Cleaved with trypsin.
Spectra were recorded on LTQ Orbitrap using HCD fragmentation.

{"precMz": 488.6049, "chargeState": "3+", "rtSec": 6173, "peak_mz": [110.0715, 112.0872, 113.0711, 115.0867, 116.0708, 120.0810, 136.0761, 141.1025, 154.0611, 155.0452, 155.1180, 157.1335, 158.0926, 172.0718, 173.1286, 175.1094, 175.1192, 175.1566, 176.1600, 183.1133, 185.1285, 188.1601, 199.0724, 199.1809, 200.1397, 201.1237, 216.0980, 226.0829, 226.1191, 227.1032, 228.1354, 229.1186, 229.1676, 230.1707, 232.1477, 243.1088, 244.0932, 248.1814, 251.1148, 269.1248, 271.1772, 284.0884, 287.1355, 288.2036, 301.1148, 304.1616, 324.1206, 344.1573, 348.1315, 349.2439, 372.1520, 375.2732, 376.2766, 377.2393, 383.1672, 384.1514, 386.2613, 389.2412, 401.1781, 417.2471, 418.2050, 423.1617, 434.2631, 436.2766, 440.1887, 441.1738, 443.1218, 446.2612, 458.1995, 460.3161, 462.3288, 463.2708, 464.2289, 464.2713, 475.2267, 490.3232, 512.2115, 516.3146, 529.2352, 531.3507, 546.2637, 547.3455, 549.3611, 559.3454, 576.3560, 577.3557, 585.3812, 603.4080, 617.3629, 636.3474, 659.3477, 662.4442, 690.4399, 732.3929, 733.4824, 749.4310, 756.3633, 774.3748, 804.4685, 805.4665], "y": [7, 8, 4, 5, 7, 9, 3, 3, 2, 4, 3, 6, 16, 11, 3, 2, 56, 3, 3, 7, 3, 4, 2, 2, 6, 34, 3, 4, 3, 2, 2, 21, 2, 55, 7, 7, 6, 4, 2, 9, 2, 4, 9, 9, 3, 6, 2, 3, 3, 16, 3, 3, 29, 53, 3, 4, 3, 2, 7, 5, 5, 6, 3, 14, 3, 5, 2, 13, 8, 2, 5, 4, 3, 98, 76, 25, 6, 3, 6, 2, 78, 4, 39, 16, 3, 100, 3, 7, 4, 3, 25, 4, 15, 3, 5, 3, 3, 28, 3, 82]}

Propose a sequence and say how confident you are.
[TMT6plex]-FSLIDLAGNER
Probability correct: 90%

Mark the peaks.
577.3557 [b(3)] | 464.2713 [b(2)] | 805.4665 [b(5)] | 546.2637 [y(5)] | 475.2267 [y(4)] | 175.1192 [y(1)] | 230.1707 [tag ion] | 377.2393 [b(1)] | 549.3611 [a(3)] | 201.1237 [int(SL)] | 774.3748 [y(7)] | 659.3477 [y(6)] | 229.1186 [int(ID)] | 158.0926 [y(1)-17] | 559.3454 [b(3)-18] | 349.2439 [a(1)] | 690.4399 [b(4)] | 436.2766 [a(2)] | 446.2612 [b(2)-18] | 172.0718 [int(GN)] | 120.0810 [imm F] | 287.1355 [y(2)-17] | 112.0872 [imm R-17] | 458.1995 [y(4)-17] | 183.1133 [int(SL-18)] | 401.1781 [y(3)-17] | 243.1088 [int(AGN)] | 529.2352 [y(5)-17] | 304.1616 [y(2)] | 157.1335 [int(LA-28)] | 244.0932 [int(NE)] | 418.2050 [y(3)] | 662.4442 [a(4)] | 226.0829 [int(NE-18)] | 301.1148 [int(GNE)] | 173.1286 [int(SL-28)] | 185.1285 [int(LA)] | 372.1520 [int(AGNE)] | 216.0980 [int(NE-28)] | 756.3633 [y(7)-18]